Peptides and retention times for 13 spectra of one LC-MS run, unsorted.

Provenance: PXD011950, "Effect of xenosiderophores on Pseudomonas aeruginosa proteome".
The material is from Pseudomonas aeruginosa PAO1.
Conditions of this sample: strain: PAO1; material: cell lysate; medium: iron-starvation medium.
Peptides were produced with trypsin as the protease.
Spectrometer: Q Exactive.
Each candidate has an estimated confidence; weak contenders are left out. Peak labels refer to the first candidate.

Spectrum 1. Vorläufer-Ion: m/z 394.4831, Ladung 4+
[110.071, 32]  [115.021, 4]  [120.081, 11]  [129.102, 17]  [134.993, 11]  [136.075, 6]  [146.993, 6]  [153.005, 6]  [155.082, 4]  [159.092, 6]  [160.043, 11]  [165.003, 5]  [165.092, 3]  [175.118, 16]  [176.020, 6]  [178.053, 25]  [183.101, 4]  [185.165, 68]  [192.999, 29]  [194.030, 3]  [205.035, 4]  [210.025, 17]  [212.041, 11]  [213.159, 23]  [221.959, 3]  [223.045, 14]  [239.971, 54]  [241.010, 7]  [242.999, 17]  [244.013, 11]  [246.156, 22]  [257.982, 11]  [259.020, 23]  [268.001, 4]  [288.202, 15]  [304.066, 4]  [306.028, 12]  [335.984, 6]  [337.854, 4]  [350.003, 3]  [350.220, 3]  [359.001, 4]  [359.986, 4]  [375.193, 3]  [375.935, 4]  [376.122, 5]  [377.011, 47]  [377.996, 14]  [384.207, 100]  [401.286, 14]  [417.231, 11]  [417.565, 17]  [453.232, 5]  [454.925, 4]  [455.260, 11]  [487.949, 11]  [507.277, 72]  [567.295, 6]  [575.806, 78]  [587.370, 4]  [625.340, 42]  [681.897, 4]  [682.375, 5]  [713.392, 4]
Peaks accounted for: [(175.118, "y1 +R"), (246.156, "y2 +A"), (713.392, "y6"), (507.277, "y9^2 +GSR"), (575.806, "y10^2 +H"), (384.207, "y10^3"), (625.340, "y11^2 +V"), (417.231, "y11^3"), (454.925, "y12^3 +L"), (487.949, "y13^3 +V"), (213.159, "b2 +LV"), (567.295, "y10-NH3^2"), (185.165, "a2"), (350.220, "int. LVH"), (110.071, "H immonium")]
Best match: LVLVHGSRPQIEAR
Certainty: 99%
Retention time: 85.1 min

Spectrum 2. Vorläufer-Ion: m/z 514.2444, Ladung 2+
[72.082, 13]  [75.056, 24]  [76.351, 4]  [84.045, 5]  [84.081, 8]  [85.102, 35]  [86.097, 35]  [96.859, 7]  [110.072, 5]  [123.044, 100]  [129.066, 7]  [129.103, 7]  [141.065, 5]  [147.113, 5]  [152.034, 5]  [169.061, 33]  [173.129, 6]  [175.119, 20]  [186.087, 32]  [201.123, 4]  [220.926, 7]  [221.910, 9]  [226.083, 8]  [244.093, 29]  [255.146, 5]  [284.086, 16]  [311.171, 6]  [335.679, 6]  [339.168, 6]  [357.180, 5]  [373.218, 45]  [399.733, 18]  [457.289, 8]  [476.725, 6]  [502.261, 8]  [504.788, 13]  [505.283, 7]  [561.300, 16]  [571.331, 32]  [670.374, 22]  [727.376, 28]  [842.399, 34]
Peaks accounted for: [(175.119, "y1 +R"), (373.218, "y3 +PT"), (502.261, "y4 +E"), (335.679, "y6^2 +PA"), (727.376, "y7 +G"), (842.399, "y8 +D"), (186.087, "b2 +GQ"), (476.725, "y9-H2O^2"), (169.061, "b2-NH3"), (284.086, "b3-NH3"), (84.045, "E-H2O immonium")]
Best match: GQDGPAEPTR
Certainty: 99%
Retention time: 27.5 min

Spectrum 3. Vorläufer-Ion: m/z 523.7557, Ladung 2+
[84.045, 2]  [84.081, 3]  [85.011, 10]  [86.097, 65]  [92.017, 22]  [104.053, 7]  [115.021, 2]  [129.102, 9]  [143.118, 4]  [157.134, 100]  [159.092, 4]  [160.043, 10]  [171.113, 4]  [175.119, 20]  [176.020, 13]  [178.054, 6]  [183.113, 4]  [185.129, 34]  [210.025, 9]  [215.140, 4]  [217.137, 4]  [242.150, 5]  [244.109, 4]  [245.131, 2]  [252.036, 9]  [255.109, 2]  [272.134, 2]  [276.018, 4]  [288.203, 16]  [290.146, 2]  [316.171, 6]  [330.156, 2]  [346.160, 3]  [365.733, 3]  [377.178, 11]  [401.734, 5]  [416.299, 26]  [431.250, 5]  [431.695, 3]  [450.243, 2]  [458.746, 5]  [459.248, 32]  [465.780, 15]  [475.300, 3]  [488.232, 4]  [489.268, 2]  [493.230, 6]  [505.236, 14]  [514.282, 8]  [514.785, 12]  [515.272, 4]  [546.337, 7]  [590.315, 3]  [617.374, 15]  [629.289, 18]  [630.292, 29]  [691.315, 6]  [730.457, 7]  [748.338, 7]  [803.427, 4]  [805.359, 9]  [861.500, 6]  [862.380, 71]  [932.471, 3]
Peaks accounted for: [(175.119, "y1 +R"), (290.146, "y2 +D"), (377.178, "y3 +S"), (505.236, "y4 +Q"), (691.315, "y5 +W"), (346.160, "y5^2"), (748.338, "y6 +G"), (805.359, "y7 +G"), (862.380, "y8 +G"), (431.695, "y8^2"), (488.232, "y9^2 +L"), (185.129, "b2 +AL"), (242.150, "b3 +G"), (272.134, "y2-H2O"), (157.134, "a2"), (143.118, "int. LG-CO"), (171.113, "int. LG"), (244.109, "int. GW"), (84.045, "Q-NH3 immonium"), (86.097, "L/I immonium"), (159.092, "W immonium")]
Best match: ALGGGWQSDR
Certainty: 99%
Retention time: 58.7 min

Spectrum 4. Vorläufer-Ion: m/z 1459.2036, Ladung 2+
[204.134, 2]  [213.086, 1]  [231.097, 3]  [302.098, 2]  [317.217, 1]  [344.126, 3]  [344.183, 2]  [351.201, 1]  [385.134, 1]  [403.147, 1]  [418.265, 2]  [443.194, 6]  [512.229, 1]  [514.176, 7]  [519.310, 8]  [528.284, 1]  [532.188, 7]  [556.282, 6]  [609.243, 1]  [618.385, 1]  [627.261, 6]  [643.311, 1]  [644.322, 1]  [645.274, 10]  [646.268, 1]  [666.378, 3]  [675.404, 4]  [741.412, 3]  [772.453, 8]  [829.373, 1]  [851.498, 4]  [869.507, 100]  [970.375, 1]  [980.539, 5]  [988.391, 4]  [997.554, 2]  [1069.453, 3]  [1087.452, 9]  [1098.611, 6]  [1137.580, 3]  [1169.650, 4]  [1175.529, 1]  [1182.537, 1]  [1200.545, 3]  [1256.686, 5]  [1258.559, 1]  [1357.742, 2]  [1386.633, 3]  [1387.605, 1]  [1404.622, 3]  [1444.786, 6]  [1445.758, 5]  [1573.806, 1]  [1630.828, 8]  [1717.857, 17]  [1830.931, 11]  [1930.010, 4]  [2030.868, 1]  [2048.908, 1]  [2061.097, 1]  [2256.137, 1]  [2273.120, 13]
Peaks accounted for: [(204.134, "y2 +GK"), (317.217, "y3 +L"), (418.265, "y4 +T"), (519.310, "y5 +T"), (618.385, "y6 +V"), (675.404, "y7 +G"), (772.453, "y8 +P"), (869.507, "y9 +P"), (997.554, "y10 +Q"), (1098.611, "y11 +T"), (1169.650, "y12 +A"), (1256.686, "y13 +S"), (1357.742, "y14 +T"), (1573.806, "y16 +ES"), (1630.828, "y17 +G"), (1717.857, "y18 +S"), (1830.931, "y19 +I"), (1930.010, "y20 +V"), (2273.120, "y23 +PDM"), (302.098, "b3 +DGE"), (403.147, "b4 +T"), (532.188, "b5 +E"), (645.274, "b6 +L"), (988.391, "b9 +PDM"), (1087.452, "b10 +V"), (1200.545, "b11 +I"), (2048.908, "b20"), (851.498, "y9-H2O"), (980.539, "y10-NH3"), (2256.137, "y23-NH3"), (385.134, "b4-H2O"), (514.176, "b5-H2O"), (627.261, "b6-H2O"), (970.375, "b9-H2O"), (1069.453, "b10-H2O"), (1182.537, "b11-H2O"), (2030.868, "b20-H2O"), (213.086, "int. PD"), (231.097, "int. ET"), (344.126, "int. PDM"), (344.183, "int. TEL"), (351.201, "int. PPGV"), (443.194, "int. PDMV"), (556.282, "int. PDMVI"), (643.311, "int. PDMVIS")]
Best match: DGETELPDMVISGESTSATQPPGVTTLGK
Certainty: 99%
Retention time: 115.8 min

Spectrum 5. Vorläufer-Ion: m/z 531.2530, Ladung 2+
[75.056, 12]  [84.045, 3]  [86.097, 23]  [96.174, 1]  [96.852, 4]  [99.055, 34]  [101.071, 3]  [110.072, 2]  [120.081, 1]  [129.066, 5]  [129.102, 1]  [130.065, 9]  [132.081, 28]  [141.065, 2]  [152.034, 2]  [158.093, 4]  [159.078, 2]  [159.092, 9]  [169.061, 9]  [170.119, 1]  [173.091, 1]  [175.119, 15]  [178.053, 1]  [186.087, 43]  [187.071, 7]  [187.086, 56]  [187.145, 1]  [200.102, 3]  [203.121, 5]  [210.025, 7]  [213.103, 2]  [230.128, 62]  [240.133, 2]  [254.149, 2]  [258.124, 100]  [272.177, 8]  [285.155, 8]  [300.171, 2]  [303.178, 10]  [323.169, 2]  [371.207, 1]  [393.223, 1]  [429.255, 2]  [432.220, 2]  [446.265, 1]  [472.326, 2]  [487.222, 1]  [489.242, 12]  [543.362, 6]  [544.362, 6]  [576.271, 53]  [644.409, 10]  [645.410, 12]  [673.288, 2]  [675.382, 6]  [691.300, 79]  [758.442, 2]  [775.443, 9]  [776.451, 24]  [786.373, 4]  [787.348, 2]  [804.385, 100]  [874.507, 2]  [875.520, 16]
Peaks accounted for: [(175.119, "y1 +R"), (303.178, "y3 +GA"), (432.220, "y4 +E"), (489.242, "y5 +G"), (576.271, "y6 +S"), (691.300, "y7 +D"), (804.385, "y8 +L"), (258.124, "b2 +AW"), (371.207, "b3 +L"), (158.093, "y1-NH3"), (673.288, "y7-H2O"), (786.373, "y8-H2O"), (487.222, "y9-NH3^2"), (230.128, "a2"), (101.071, "int. GA-CO"), (129.066, "int. GA"), (159.078, "int. GE-CO"), (169.061, "int. GE-H2O"), (187.071, "int. GE"), (272.177, "int. WL-CO"), (300.171, "int. WL"), (84.045, "E-H2O immonium"), (86.097, "L/I immonium"), (159.092, "W immonium")]
Best match: AWLDSGEGAR
Certainty: 99%
Retention time: 66.4 min

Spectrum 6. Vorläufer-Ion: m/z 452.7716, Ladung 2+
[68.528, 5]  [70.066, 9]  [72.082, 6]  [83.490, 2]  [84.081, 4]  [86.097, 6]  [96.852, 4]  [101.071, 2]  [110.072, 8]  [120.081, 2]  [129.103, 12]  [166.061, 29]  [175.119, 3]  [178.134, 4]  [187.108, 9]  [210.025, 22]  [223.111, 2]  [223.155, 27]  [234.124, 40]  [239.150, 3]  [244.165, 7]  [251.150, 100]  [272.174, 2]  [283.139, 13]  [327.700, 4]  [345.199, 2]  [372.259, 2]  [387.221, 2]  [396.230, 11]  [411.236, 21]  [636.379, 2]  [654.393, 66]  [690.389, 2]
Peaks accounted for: [(244.165, "y2 +PK"), (372.259, "y3 +K"), (654.393, "y6 +PGQ"), (327.700, "y6^2"), (396.230, "y7^2 +H"), (251.150, "b2 +LH"), (129.103, "y1-H2O"), (223.155, "a2"), (283.139, "int. PGQ"), (411.236, "int. PGQK"), (70.066, "P immonium"), (84.081, "K-NH3 immonium"), (86.097, "L/I immonium"), (101.071, "Q immonium"), (110.072, "H immonium")]
Best match: LHPGQKPK
Certainty: 98%
Retention time: 23.9 min

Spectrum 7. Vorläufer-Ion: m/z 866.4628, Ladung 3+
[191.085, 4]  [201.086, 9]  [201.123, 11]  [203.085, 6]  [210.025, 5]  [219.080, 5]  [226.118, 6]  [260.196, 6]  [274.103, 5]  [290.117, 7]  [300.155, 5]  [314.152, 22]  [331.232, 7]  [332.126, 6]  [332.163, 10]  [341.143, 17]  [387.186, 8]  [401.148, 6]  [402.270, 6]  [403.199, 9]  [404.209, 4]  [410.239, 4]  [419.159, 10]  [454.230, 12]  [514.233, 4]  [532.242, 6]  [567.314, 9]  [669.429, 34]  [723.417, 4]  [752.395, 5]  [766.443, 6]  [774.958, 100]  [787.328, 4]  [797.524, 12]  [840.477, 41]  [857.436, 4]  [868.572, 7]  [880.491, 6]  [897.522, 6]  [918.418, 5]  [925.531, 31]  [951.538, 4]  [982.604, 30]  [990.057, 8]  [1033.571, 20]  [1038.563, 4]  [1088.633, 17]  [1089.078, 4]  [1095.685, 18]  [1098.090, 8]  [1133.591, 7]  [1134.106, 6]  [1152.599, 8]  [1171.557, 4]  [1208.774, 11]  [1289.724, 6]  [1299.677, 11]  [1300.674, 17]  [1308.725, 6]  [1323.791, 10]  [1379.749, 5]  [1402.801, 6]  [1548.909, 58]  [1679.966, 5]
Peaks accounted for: [(260.196, "y2 +IK"), (331.232, "y3 +A"), (402.270, "y4 +A"), (669.429, "y7 +PVA"), (797.524, "y8 +K"), (982.604, "y10 +NA"), (1095.685, "y11 +I"), (1208.774, "y12 +L"), (1323.791, "y13 +D"), (1548.909, "y15 +PQ"), (774.958, "y15^2"), (1679.966, "y16 +M"), (840.477, "y16^2"), (925.531, "y18^2 +GL"), (990.057, "y19^2 +E"), (1033.571, "y20^2 +S"), (1098.090, "y21^2 +E"), (201.123, "b2 +LS"), (332.163, "b3 +M"), (403.199, "b4 +A"), (532.242, "b5 +E"), (918.418, "b9"), (766.443, "y15-NH3^2"), (1089.078, "y21-H2O^2"), (314.152, "b3-H2O"), (514.233, "b5-H2O"), (787.328, "b8-H2O"), (191.085, "int. SM-CO"), (201.086, "int. AE"), (203.085, "int. MA"), (219.080, "int. SM"), (226.118, "int. PQ"), (274.103, "int. SEG"), (290.117, "int. SMA"), (300.155, "int. EGL"), (332.126, "int. MAE"), (341.143, "int. PQD"), (387.186, "int. SEGL"), (410.239, "int. PVAAA"), (419.159, "int. SMAE"), (454.230, "int. PQDL"), (567.314, "int. PQDLI")]
Best match: LSMAESEGLMPQDLINAKPVAAAIK
Certainty: 99%
Retention time: 117.1 min

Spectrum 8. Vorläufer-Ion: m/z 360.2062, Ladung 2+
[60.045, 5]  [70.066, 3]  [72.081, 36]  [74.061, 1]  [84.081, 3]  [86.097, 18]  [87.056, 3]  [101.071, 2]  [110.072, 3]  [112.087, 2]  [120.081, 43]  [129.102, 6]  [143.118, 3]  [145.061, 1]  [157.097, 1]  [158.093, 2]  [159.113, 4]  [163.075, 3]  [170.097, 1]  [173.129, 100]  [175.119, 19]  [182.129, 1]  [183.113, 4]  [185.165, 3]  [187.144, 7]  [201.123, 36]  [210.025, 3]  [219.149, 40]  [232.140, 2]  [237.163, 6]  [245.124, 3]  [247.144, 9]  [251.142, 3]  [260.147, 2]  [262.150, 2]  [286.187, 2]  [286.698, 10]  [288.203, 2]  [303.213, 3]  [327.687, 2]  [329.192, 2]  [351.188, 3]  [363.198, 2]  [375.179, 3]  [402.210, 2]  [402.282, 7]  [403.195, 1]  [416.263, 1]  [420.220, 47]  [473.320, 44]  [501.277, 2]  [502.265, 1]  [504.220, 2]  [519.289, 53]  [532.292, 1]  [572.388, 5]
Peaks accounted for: [(175.119, "y1 +R"), (262.150, "y2 +S"), (363.198, "y3 +T"), (420.220, "y4 +G"), (519.289, "y5 +V"), (260.147, "y5^2"), (201.123, "b2 +SL"), (158.093, "y1-NH3"), (245.124, "y2-NH3"), (402.210, "y4-H2O"), (403.195, "y4-NH3"), (501.277, "y5-H2O"), (502.265, "y5-NH3"), (251.142, "y5-H2O^2"), (183.113, "b2-H2O"), (60.045, "a1"), (173.129, "a2"), (129.102, "int. VG-CO"), (157.097, "int. VG"), (72.081, "V immonium"), (74.061, "T immonium"), (86.097, "L/I immonium"), (112.087, "R-NH3 immonium")]
Best match: SLVGTSR
Certainty: 98%
Retention time: 30.2 min

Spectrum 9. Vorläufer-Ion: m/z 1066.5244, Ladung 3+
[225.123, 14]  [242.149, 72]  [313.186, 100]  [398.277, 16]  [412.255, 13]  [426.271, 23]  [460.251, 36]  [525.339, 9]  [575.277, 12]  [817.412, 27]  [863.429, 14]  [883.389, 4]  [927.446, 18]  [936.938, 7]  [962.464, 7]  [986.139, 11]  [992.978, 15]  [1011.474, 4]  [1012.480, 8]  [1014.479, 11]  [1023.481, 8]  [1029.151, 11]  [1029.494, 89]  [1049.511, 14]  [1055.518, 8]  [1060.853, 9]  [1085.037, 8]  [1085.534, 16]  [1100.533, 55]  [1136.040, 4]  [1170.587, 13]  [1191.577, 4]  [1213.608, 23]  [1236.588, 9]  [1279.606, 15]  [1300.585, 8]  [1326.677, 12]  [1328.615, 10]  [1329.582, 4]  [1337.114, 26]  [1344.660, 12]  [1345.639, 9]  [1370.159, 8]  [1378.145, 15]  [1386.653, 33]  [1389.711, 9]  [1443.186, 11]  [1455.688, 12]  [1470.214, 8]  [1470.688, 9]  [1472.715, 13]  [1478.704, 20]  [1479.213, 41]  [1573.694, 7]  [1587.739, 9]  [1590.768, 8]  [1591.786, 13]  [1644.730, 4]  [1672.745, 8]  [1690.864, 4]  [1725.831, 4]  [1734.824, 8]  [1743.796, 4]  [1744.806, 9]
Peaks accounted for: [(460.251, "y4"), (575.277, "y5 +D"), (817.412, "y7 +NK"), (1029.494, "y9 +PD"), (1100.533, "y10 +A"), (1213.608, "y11 +I"), (1344.660, "y12 +M"), (1472.715, "y13 +Q"), (1587.739, "y14 +D"), (1734.824, "y15 +F"), (1014.479, "y18^2 +GVH"), (1136.040, "y20^2 +KD"), (1279.606, "y23^2 +SAE"), (1337.114, "y24^2 +D"), (1386.653, "y25^2 +V"), (1443.186, "y26^2 +I"), (962.464, "y26^3"), (1478.704, "y27^2 +A"), (986.139, "y27^3"), (242.149, "b2 +LQ"), (313.186, "b3 +A"), (426.271, "b4 +I"), (525.339, "b5 +V"), (1170.587, "b11"), (1326.677, "b13 +GV"), (1725.831, "b16 +HFD"), (863.429, "b16^2"), (927.446, "b17^2 +Q"), (992.978, "b18^2 +M"), (1049.511, "b19^2 +I"), (1085.037, "b20^2 +A"), (1011.474, "y9-H2O"), (1012.480, "y9-NH3"), (1455.688, "y13-NH3"), (1191.577, "y21-H2O^2"), (1328.615, "y24-NH3^2"), (1378.145, "y25-NH3^2"), (1470.214, "y27-NH3^2"), (225.123, "b2-NH3"), (398.277, "a4"), (1060.853, "parent-NH3^3"), (412.255, "int. QAIV"), (1085.534, "b20^2 M+1"), (1479.213, "y27^2 M+1")]
Best match: LQAIVDSAEKDGVHFDQMIAPDNKDGQQK
Certainty: 99%
Retention time: 118.6 min

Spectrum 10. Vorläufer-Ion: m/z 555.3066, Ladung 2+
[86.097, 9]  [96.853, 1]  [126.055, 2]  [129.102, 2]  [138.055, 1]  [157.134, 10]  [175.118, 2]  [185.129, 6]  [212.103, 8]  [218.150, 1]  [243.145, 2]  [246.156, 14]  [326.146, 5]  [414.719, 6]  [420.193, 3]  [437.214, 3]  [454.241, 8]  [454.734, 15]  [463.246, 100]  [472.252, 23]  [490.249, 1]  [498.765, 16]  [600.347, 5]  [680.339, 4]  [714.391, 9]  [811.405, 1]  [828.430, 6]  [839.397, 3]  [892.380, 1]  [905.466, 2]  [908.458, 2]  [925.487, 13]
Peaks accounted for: [(175.118, "y1 +R"), (246.156, "y2 +A"), (472.252, "y4 +PE"), (600.347, "y5 +K"), (714.391, "y6 +N"), (828.430, "y7 +N"), (414.719, "y7^2"), (925.487, "y8 +P"), (463.246, "y8^2"), (498.765, "y9^2 +A"), (185.129, "b2 +LA"), (454.241, "y4-H2O"), (811.405, "y7-NH3"), (908.458, "y8-NH3"), (454.734, "y8-NH3^2"), (490.249, "y9-NH3^2"), (157.134, "a2"), (212.103, "int. PN"), (243.145, "int. NK"), (326.146, "int. PNN"), (680.339, "int. PNNKPE"), (86.097, "L/I immonium")]
Best match: LAPNNKPEAR
Certainty: 99%
Retention time: 21.2 min

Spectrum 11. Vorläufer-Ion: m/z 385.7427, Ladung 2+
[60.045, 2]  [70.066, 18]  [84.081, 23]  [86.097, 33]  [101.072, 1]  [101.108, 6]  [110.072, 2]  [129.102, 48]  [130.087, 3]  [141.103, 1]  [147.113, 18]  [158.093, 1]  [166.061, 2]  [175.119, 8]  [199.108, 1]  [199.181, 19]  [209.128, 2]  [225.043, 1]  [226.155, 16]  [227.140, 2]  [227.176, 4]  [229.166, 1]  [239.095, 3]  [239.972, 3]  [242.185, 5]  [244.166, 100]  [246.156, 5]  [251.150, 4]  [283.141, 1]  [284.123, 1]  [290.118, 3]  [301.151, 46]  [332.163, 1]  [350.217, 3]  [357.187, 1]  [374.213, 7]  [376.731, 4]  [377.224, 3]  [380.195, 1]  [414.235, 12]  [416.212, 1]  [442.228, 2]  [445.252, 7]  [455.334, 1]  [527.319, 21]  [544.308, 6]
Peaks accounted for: [(147.113, "y1 +K"), (244.166, "y2 +P"), (416.212, "y4 +GD"), (544.308, "y5 +K"), (227.176, "b2 +IL"), (527.319, "b5 +KGD"), (129.102, "y1-H2O"), (130.087, "y1-NH3"), (226.155, "y2-H2O"), (227.140, "y2-NH3"), (199.181, "a2"), (242.185, "int. LK"), (301.151, "int. KGD"), (414.235, "int. LKGD"), (70.066, "P immonium"), (84.081, "K-NH3 immonium"), (86.097, "L/I immonium"), (101.108, "K immonium")]
Best match: ILKGDPK
Certainty: 98%
Retention time: 18.3 min

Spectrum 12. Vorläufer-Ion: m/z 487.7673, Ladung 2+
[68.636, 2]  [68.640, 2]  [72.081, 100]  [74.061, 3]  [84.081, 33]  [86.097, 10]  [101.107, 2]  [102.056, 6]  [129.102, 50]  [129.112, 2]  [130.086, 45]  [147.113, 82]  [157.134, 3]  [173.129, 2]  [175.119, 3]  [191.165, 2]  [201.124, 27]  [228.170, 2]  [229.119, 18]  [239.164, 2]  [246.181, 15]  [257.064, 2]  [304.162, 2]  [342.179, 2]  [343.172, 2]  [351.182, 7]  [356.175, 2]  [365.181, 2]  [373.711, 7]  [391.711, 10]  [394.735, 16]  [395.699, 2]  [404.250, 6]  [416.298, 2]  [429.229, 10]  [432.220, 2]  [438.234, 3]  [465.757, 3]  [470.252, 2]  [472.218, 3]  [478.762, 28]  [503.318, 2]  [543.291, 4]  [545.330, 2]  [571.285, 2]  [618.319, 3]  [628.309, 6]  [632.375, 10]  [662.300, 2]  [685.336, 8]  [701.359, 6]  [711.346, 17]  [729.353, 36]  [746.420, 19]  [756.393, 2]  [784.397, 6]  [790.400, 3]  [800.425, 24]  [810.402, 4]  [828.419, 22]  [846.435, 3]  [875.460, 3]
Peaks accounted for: [(147.113, "y1 +K"), (246.181, "y2 +V"), (404.250, "y4 +GT"), (503.318, "y5 +V"), (394.735, "y7^2 +RE"), (343.172, "b3 +ADR"), (472.218, "b4 +E"), (571.285, "b5 +V"), (628.309, "b6 +G"), (729.353, "b7 +T"), (365.181, "b7^2"), (828.419, "b8 +V"), (129.102, "y1-H2O"), (130.086, "y1-NH3"), (228.170, "y2-H2O"), (711.346, "b7-H2O"), (356.175, "b7-H2O^2"), (810.402, "b8-H2O"), (543.291, "a5"), (701.359, "a7"), (800.425, "a8"), (478.762, "parent-H2O^2"), (173.129, "int. TV-CO"), (201.124, "int. TV"), (229.119, "int. EV"), (72.081, "V immonium"), (74.061, "T immonium"), (84.081, "K-NH3 immonium"), (101.107, "K immonium"), (102.056, "E immonium"), (129.112, "R immonium")]
Best match: ADREVGTVK
Certainty: 99%
Retention time: 18.4 min

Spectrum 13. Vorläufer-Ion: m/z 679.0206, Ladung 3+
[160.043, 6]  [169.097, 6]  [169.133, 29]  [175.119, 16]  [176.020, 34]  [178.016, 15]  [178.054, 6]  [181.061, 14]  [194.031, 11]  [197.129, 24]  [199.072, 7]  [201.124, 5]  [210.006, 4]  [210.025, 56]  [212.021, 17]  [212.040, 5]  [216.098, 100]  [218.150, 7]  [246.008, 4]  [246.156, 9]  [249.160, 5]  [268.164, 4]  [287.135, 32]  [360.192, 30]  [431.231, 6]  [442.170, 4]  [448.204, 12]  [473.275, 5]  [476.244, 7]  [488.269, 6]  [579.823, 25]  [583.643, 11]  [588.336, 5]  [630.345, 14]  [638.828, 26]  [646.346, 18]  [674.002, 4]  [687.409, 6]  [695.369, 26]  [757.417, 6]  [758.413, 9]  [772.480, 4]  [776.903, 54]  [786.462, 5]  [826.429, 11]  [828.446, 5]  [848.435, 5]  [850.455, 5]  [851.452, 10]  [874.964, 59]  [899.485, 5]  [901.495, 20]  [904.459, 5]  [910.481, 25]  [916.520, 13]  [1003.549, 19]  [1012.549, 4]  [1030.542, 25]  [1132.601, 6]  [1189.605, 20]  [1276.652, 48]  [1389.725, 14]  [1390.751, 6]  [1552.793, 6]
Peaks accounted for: [(175.119, "y1 +R"), (246.156, "y2 +A"), (916.520, "y9"), (1003.549, "y10 +S"), (1132.601, "y11 +E"), (1189.605, "y12 +G"), (1276.652, "y13 +S"), (638.828, "y13^2"), (1389.725, "y14 +I"), (695.369, "y14^2"), (1552.793, "y15 +Y"), (776.903, "y15^2"), (826.429, "y16^2 +V"), (874.964, "y17^2 +P"), (583.643, "y17^3"), (910.481, "y18^2 +A"), (216.098, "b2 +SQ"), (287.135, "b3 +A"), (899.485, "y9-NH3"), (199.072, "b2-NH3"), (169.097, "int. AP"), (169.133, "int. PV-CO"), (197.129, "int. PV"), (201.124, "int. IS"), (268.164, "int. APV"), (360.192, "int. PVY"), (431.231, "int. APVY"), (473.275, "int. PVYI")]
Best match: SQAPVYISGESGSGKELVAR
Certainty: 99%
Retention time: 73.8 min